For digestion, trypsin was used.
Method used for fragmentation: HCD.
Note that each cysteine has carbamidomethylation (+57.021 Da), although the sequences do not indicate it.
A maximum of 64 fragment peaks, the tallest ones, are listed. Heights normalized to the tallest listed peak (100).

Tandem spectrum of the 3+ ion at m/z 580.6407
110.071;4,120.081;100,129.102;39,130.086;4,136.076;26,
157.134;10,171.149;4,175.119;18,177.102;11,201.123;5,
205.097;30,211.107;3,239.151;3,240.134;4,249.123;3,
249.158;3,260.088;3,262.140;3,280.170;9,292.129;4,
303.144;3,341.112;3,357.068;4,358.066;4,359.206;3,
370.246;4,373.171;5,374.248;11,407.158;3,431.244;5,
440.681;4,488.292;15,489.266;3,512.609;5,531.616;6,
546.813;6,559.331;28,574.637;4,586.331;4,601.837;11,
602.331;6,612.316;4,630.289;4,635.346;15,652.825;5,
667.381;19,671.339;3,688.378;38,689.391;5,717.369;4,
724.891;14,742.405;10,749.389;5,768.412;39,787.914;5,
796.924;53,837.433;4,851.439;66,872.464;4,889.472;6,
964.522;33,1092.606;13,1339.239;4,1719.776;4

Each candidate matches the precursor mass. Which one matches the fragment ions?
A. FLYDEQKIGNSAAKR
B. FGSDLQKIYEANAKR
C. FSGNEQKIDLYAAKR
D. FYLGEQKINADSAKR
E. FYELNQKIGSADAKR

B

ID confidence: high, 99%
Labelled peaks: 120.08 = imm. F, 136.08 = imm. Y, 175.12 = y1, 177.10 = a2, 205.10 = b2, 260.09 = internal GSD, 280.17 = y5 2+, 292.13 = b3, 370.25 = internal LQK, 373.17 = internal GSDL, 374.25 = y3, 407.16 = b4, 488.29 = y4, 512.61 = y13 3+, 531.62 = y14 3+, 546.81 = y9 2+, 559.33 = y5, 574.64 = precursor-H2O 3+, 601.84 = y10-H2O 2+, 602.33 = y10-NH3 2+, 630.29 = b6-H2O, 667.38 = y11 2+, 671.34 = y6-NH3, 688.38 = y6, 724.89 = y12 2+, 768.41 = y13 2+, 787.91 = y14-H2O 2+, 796.92 = y14 2+, 851.44 = y7, 872.46 = b8-NH3, 889.47 = b8, 964.52 = y8, 1092.61 = y9